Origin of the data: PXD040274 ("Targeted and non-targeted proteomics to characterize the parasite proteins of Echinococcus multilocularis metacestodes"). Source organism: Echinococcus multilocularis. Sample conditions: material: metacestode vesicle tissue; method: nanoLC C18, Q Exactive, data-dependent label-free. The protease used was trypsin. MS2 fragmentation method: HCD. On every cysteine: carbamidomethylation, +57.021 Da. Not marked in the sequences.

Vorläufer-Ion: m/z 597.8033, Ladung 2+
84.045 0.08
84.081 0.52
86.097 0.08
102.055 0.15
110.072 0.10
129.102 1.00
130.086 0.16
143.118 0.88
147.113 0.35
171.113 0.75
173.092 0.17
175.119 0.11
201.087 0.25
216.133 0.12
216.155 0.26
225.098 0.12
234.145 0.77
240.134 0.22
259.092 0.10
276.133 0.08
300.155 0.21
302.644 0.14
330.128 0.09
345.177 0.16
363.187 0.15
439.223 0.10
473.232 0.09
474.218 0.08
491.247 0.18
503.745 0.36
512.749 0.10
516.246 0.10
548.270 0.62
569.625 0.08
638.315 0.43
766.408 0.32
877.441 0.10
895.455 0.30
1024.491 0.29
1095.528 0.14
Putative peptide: VAEEKFQESK
Chance of being right: 99%
Calculated mass: 1193.5928 Da
Precursor mass error: -0.6 ppm
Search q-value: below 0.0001
Protein: Sh3 containing grb2 protein 3 (EmuJ_000903800, A0A068YDL5)
Precursor neutral mass: 1193.592 Da
Annotated peaks: 147.113 = y1, 234.145 = y2, 363.187 = y3, 491.247 = y4, 638.315 = y5, 766.408 = y6, 895.455 = y7, 1024.491 = y8, 512.749 = y8(2+), 1095.528 = y9, 548.270 = y9(2+), 171.113 = b2, 300.155 = b3, 129.102 = y1-H2O, 130.086 = y1-NH3, 216.133 = y2-H2O, 345.177 = y3-H2O, 473.232 = y4-H2O, 474.218 = y4-NH3, 877.441 = y7-H2O, 439.223 = y7-H2O(2+), 503.745 = y8-H2O(2+), 143.118 = a2, 173.092 = int AE-CO, 201.087 = int AE, 259.092 = int EE, 276.133 = int FQ, 330.128 = int AEE, 84.045 = imm(E-H2O), 84.081 = imm(K-NH3), 102.055 = imm(E)